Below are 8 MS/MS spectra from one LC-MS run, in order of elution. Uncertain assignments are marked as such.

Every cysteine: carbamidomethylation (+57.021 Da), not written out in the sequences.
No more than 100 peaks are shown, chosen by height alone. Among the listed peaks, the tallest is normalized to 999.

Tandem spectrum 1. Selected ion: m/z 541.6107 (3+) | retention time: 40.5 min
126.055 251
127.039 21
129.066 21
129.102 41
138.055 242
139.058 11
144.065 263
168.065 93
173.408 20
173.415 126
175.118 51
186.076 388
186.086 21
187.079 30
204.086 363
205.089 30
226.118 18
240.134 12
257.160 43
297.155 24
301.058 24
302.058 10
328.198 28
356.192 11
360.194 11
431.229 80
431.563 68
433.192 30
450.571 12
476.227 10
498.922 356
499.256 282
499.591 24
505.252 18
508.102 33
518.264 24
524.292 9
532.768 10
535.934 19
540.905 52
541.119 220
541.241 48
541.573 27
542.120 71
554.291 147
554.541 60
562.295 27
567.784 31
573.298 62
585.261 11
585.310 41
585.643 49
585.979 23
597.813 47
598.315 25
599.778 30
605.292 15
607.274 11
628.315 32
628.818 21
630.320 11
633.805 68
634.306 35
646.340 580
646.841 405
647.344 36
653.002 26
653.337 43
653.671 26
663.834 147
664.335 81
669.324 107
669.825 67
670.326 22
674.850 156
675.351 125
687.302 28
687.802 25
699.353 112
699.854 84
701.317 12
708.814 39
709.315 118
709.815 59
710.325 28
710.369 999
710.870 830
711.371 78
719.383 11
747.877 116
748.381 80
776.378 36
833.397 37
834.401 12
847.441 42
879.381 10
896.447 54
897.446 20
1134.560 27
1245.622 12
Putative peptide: AGPAARPPEPT(+203.08)AER
Chance of being right: 0.90
Mods: O-linked sugar of composition HexNAc1 on T11 | Explained intensity: 58% | Backbone bonds with an ion: 7 of 13 | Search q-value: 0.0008
Marked peaks:
175.118,y1
573.298,y5
896.447,y8
562.295,y10++
597.813,y11++
646.340,y12++
431.229,y12+++
674.850,y13++
129.066,b2
226.118,b3
297.155,b4
847.441,b9
1245.622,b13
518.264,y9-NH3++
138.055,HexNAc fragment oxonium
144.065,HexNAc fragment oxonium
168.065,HexNAc-2H2O oxonium
186.076,HexNAc-H2O oxonium
204.086,HexNAc oxonium
710.369,Y0++
240.134,internal PAA
139.058,HexNAc fragment oxonium iso1
187.079,HexNAc-H2O oxonium iso1
205.089,HexNAc oxonium iso1
431.563,y12+++ iso1
598.315,y11++ iso1
646.841,y12++ iso1
647.344,y12++ iso2
675.351,y13++ iso1
710.870,Y0++ iso1
711.371,Y0++ iso2
897.446,y8 iso1

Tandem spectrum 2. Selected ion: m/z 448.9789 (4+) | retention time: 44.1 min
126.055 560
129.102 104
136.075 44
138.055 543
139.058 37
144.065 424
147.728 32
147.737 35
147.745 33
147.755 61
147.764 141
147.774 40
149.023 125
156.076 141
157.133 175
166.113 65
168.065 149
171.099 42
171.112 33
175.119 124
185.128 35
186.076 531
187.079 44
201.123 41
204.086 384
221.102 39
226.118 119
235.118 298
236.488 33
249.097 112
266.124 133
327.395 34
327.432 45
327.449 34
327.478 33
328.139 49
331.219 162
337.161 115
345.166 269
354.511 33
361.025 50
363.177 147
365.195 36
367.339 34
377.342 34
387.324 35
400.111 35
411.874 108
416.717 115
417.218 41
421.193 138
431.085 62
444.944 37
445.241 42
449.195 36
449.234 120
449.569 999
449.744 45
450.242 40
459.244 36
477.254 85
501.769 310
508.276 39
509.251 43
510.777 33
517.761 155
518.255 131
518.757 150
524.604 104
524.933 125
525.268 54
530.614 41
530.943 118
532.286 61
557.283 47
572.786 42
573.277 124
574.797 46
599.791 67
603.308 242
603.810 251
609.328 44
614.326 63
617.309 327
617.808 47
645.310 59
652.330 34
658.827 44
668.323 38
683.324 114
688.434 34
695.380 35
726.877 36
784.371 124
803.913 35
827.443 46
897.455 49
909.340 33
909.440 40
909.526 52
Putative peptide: HPQPQGLEVT(+203.08)GDRR
Chance of being right: 0.90
Mods: O-linked sugar of composition HexNAc1 on T10 | Explained intensity: 36% | Backbone bonds with an ion: 9 of 13 | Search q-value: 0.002
Marked peaks:
175.119,y1
331.219,y2
166.113,y2++
416.717,y7++
501.769,y9++
614.326,y11++
726.877,y13++
235.118,b2
363.177,b3
645.310,b6
572.786,b11++
557.283,y10-NH3++
345.166,b3-H2O
138.055,HexNAc fragment oxonium
144.065,HexNAc fragment oxonium
168.065,HexNAc-2H2O oxonium
186.076,HexNAc-H2O oxonium
204.086,HexNAc oxonium
530.614,Y0+++
525.268,internal PQGLE
139.058,HexNAc fragment oxonium iso1
187.079,HexNAc-H2O oxonium iso1
417.218,y7++ iso1

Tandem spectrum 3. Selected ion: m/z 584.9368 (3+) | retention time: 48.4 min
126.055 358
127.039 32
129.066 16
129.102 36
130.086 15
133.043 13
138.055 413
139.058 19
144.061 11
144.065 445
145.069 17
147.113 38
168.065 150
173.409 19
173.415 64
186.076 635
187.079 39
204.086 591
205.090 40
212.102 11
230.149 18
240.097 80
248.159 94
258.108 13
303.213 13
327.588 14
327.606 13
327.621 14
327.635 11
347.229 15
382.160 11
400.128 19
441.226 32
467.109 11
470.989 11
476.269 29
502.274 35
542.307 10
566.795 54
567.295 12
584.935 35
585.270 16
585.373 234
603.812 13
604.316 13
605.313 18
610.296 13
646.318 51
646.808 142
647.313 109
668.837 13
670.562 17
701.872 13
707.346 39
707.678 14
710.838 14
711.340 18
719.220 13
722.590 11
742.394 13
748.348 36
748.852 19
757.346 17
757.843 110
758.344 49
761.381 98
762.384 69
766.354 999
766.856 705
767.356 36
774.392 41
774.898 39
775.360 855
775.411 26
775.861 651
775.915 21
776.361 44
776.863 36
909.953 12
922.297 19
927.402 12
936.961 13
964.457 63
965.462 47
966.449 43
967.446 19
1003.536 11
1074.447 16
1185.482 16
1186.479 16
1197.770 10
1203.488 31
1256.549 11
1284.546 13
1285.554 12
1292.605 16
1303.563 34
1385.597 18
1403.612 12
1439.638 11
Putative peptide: EQCEERIEEVT(+203.08)K
Chance of being right: 0.90
Mods: O-linked sugar of composition HexNAc1 on T11 | Explained intensity: 57% | Backbone bonds with an ion: 9 of 11 | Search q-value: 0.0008
Marked peaks:
147.113,y1
248.159,y2
347.229,y3
476.269,y4
605.313,y5
1003.536,y8
502.274,y8++
566.795,y9++
1292.605,y10
646.808,y10++
710.838,y11++
258.108,b2
1074.447,b8
1203.488,b9
1403.612,b11
129.102,y1-H2O
130.086,y1-NH3
230.149,y2-H2O
240.097,b2-H2O
400.128,b3-H2O
927.402,b7-H2O
1185.482,b9-H2O
1284.546,b10-H2O
1385.597,b11-H2O
138.055,HexNAc fragment oxonium
144.065,HexNAc fragment oxonium
168.065,HexNAc-2H2O oxonium
186.076,HexNAc-H2O oxonium
204.086,HexNAc oxonium
775.360,Y0++
584.935,parent+++
133.043,immonium C(cam)
139.058,HexNAc fragment oxonium iso1
145.069,HexNAc fragment oxonium iso1
187.079,HexNAc-H2O oxonium iso1
205.090,HexNAc oxonium iso1
567.295,y9++ iso1
585.270,parent+++ iso1
647.313,y10++ iso1
711.340,y11++ iso1
775.861,Y0++ iso1
776.361,Y0++ iso2
776.863,Y0++ iso3
1186.479,b9-H2O iso1
1285.554,b10-H2O iso1

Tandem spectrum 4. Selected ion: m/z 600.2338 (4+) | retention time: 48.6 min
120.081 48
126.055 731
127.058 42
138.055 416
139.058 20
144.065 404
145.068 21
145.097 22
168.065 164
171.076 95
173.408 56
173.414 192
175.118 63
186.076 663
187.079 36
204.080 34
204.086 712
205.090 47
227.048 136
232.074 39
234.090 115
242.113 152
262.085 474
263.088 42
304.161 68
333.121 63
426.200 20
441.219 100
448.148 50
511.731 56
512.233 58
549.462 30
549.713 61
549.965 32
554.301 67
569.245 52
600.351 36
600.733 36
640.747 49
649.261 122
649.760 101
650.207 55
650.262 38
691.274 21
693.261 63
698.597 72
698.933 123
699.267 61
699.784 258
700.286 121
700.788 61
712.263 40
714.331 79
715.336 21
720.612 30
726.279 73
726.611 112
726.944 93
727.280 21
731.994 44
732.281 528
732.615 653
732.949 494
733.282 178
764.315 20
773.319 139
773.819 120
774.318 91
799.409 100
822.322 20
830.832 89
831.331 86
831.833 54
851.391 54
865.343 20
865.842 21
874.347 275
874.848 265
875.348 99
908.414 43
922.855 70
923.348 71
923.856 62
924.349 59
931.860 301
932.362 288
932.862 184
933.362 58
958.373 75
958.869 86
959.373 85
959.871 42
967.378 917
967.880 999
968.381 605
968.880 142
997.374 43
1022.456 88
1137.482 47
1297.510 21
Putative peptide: TCADSDFTCDNGHCIHER with O-linked sugar of composition HexNAc1 (+203.079 Da) (unlocalised)
Chance of being right: 0.90
Marked peaks:
175.118,y1
304.161,y2
441.219,y3
554.301,y4
714.331,y5
851.391,y6
426.200,y6++
908.414,y7
1022.456,y8
511.731,y8++
1137.482,y9
569.245,y9++
1297.510,y10
649.261,y10++
699.784,y11++
773.319,y12++
830.832,y13++
874.347,y14++
931.860,y15++
967.378,y16++
698.597,y17+++
262.085,b2
333.121,b3
448.148,b4
650.207,b6
640.747,y10-NH3++
691.274,y11-NH3++
764.315,y12-H2O++
822.322,y13-NH3++
865.343,y14-H2O++
922.855,y15-H2O++
958.373,y16-H2O++
234.090,a2
138.055,HexNAc fragment oxonium
144.065,HexNAc fragment oxonium
168.065,HexNAc-2H2O oxonium
186.076,HexNAc-H2O oxonium
204.086,HexNAc oxonium
549.462,Y0++++
732.281,Y0+++
204.080,internal CA-CO
232.074,internal CA
120.081,immonium F
139.058,HexNAc fragment oxonium iso1
145.068,HexNAc fragment oxonium iso1
187.079,HexNAc-H2O oxonium iso1
205.090,HexNAc oxonium iso1
263.088,b2 iso1
512.233,y8++ iso1
549.713,Y0++++ iso1
549.965,Y0++++ iso2
649.760,y10++ iso1
650.262,y10++ iso2
698.933,y17+++ iso1
699.267,y17+++ iso2
700.286,y11++ iso1
700.788,y11++ iso2
715.336,y5 iso1
732.615,Y0+++ iso1
732.949,Y0+++ iso2
733.282,Y0+++ iso3
773.819,y12++ iso1
774.318,y12++ iso2
831.331,y13++ iso1
831.833,y13++ iso2
865.842,y14-H2O++ iso1
874.848,y14++ iso1
875.348,y14++ iso2
932.362,y15++ iso1
932.862,y15++ iso2
933.362,y15++ iso3
958.869,y16-H2O++ iso1
959.373,y16-H2O++ iso2
959.871,y16-H2O++ iso3
967.880,y16++ iso1
968.381,y16++ iso2
968.880,y16++ iso3

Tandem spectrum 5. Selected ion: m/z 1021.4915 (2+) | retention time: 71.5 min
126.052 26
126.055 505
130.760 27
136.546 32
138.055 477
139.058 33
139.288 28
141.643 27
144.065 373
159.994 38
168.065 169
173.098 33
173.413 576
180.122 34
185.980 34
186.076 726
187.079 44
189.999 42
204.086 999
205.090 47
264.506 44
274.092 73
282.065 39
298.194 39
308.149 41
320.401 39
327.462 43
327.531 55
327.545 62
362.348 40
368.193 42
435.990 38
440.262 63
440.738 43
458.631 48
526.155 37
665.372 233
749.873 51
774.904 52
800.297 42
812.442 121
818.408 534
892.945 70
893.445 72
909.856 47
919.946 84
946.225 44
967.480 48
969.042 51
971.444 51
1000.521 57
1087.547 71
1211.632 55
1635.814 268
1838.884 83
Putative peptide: none found

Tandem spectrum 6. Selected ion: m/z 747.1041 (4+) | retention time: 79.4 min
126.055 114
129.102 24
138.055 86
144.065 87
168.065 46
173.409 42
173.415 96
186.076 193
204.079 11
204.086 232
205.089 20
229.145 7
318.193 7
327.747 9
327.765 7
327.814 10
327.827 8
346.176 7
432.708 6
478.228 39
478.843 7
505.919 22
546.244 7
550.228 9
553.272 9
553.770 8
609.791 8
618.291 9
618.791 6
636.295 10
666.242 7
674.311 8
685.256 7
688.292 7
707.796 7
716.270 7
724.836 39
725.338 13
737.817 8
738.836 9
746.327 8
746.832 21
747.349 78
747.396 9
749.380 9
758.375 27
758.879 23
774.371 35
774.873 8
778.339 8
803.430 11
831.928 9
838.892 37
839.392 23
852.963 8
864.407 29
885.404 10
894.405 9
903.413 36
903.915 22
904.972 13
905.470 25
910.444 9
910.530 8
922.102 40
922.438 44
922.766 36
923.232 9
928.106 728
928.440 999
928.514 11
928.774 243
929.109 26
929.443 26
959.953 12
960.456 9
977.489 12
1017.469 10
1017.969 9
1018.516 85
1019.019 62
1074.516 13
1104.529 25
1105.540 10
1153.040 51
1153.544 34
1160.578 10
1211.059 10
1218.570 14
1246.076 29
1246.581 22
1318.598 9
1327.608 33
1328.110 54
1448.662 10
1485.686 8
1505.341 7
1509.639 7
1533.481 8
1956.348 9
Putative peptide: KYADGTIDIEEVTENPKTEVCGGEK and O-linked sugar of composition HexNAc1 (+203.079 Da), position not fixed by the fragments
Chance of being right: 0.90
Marked peaks:
550.228,y5
778.339,y7
1104.529,y10
1218.570,y11
609.791,y11++
674.311,y12++
1448.662,y13
724.836,y13++
774.371,y14++
838.892,y15++
903.413,y16++
959.953,y17++
1017.469,y18++
1153.040,y21++
1246.076,y23++
1327.608,y24++
885.404,y24+++
478.228,b4
636.295,b6
749.380,b7
864.407,b8
977.489,b9
618.291,b11++
1318.598,b24++
129.102,y1-H2O
894.405,y16-H2O++
138.055,HexNAc fragment oxonium
144.065,HexNAc fragment oxonium
168.065,HexNAc-2H2O oxonium
186.076,HexNAc-H2O oxonium
204.086,HexNAc oxonium
928.106,Y0+++
205.089,HexNAc oxonium iso1
618.791,b11++ iso1
725.338,y13++ iso1
774.873,y14++ iso1
839.392,y15++ iso1
903.915,y16++ iso1
928.440,Y0+++ iso1
928.774,Y0+++ iso2
929.109,Y0+++ iso3
960.456,y17++ iso1
1017.969,y18++ iso1
1105.540,y10 iso1
1153.544,y21++ iso1
1246.581,y23++ iso1
1328.110,y24++ iso1

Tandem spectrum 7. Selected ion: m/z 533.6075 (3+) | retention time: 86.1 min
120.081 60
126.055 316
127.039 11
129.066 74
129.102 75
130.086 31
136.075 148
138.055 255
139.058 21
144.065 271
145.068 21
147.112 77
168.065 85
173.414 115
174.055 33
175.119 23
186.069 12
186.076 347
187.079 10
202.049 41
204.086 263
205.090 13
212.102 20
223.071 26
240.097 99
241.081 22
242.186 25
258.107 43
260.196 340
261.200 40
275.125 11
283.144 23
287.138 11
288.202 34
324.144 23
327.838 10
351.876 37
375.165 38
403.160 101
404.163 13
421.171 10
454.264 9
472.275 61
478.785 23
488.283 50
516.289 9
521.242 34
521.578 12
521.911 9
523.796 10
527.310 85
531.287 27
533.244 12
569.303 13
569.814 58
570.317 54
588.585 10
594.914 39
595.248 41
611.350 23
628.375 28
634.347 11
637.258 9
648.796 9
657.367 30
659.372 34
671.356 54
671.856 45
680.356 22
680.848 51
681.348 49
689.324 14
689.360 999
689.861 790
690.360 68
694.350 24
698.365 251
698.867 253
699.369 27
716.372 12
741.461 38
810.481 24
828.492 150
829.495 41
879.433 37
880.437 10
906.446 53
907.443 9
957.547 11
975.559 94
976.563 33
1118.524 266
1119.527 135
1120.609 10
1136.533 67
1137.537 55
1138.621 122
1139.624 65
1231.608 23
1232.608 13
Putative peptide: EQYFS(+203.08)LRPDLK
Chance of being right: 0.90
Mods: O-linked sugar of composition HexNAc1 on S5 | Explained intensity: 56% | Backbone bonds with an ion: 8 of 10 | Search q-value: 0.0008
Marked peaks:
147.112,y1
260.196,y2
472.275,y4
628.375,y5
741.461,y6
828.492,y7
975.559,y8
488.283,y8++
1138.621,y9
569.814,y9++
258.107,b2
1136.533,b9
129.102,y1-H2O
130.086,y1-NH3
242.186,y2-H2O
454.264,y4-H2O
611.350,y5-NH3
810.481,y7-H2O
957.547,y8-H2O
1120.609,y9-H2O
240.097,b2-H2O
241.081,b2-NH3
403.160,b3-H2O
906.446,b7-H2O
1118.524,b9-H2O
1231.608,b10-H2O
138.055,HexNAc fragment oxonium
144.065,HexNAc fragment oxonium
168.065,HexNAc-2H2O oxonium
186.076,HexNAc-H2O oxonium
204.086,HexNAc oxonium
698.365,Y0++
120.081,immonium F
136.075,immonium Y
139.058,HexNAc fragment oxonium iso1
145.068,HexNAc fragment oxonium iso1
187.079,HexNAc-H2O oxonium iso1
205.090,HexNAc oxonium iso1
261.200,y2 iso1
404.163,b3-H2O iso1
570.317,y9++ iso1
698.867,Y0++ iso1
699.369,Y0++ iso2
829.495,y7 iso1
907.443,b7-H2O iso1
976.563,y8 iso1
1119.527,b9-H2O iso1
1137.537,b9 iso1
1139.624,y9 iso1
1232.608,b10-H2O iso1

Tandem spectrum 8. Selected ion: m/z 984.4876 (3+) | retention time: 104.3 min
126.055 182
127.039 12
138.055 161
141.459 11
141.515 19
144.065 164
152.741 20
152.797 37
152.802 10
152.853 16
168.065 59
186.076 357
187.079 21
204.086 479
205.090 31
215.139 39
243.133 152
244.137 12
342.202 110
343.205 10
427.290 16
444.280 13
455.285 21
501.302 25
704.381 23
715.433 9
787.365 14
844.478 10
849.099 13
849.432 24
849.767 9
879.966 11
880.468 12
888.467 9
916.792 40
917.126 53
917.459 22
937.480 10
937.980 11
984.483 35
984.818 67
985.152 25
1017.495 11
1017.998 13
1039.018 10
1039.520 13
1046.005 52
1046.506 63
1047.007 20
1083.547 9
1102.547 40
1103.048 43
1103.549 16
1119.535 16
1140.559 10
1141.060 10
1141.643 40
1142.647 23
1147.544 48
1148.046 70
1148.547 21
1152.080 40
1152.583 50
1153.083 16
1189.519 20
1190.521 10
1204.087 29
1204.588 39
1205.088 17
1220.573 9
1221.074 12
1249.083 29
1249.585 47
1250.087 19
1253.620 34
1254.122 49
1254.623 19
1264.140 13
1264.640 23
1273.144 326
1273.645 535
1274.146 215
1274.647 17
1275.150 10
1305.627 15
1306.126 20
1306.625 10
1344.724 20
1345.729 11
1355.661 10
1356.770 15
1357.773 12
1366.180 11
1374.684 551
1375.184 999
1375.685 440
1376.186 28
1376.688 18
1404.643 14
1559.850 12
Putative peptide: LEVLGCDWTDSKPTVETLGPTVK + O-linked sugar of composition HexNAc2 (+406.159 Da) (site open)
Chance of being right: 0.90
Marked peaks:
444.280,y4
501.302,y5
715.433,y7
844.478,y8
1141.643,y11
1356.770,y13
879.966,y16++
937.480,y17++
1017.495,y18++
1046.005,y19++
1102.547,y20++
1152.080,y21++
243.133,b2
342.202,b3
455.285,b4
787.365,b7
1189.519,b10
1404.643,b12
215.139,a2
427.290,a4
138.055,HexNAc fragment oxonium
144.065,HexNAc fragment oxonium
168.065,HexNAc-2H2O oxonium
186.076,HexNAc-H2O oxonium
204.086,HexNAc oxonium
849.099,Y0+++
916.792,Y1+++
1273.144,Y0++
1374.684,Y1++
984.483,parent+++
187.079,HexNAc-H2O oxonium iso1
205.090,HexNAc oxonium iso1
244.137,b2 iso1
343.205,b3 iso1
849.432,Y0+++ iso1
849.767,Y0+++ iso2
880.468,y16++ iso1
917.126,Y1+++ iso1
917.459,Y1+++ iso2
937.980,y17++ iso1
984.818,parent+++ iso1
985.152,parent+++ iso2
1017.998,y18++ iso1
1046.506,y19++ iso1
1047.007,y19++ iso2
1103.048,y20++ iso1
1103.549,y20++ iso2
1142.647,y11 iso1
1152.583,y21++ iso1
1153.083,y21++ iso2
1190.521,b10 iso1
1273.645,Y0++ iso1
1274.146,Y0++ iso2
1274.647,Y0++ iso3
1357.773,y13 iso1
1375.184,Y1++ iso1
1375.685,Y1++ iso2
1376.186,Y1++ iso3

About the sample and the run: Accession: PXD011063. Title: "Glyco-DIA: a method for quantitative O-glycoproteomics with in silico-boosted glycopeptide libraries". Species sampled: Homo sapiens. Method development for quantitative O-glycoproteomics using data-independent acquisition with a spectral library of core1 O-glycopeptides built from cell lines and human serum. Serum digested with trypsin after RapiGest, reduction and alkylation; C18 cleanup; neuraminidase desialylation; Jacalin lectin weak affinity chromatography for T/Tn glycopeptides; high-pH fractionation; Orbitrap Fusion HCD DDA. Sample conditions: material: cells; extract: tryptic digest, VVA lectin enrichment (Tn glycopeptides). Peptides were produced with trypsin as the protease. Tandem mass spectra were obtained on Orbitrap Fusion by means of HCD fragmentation.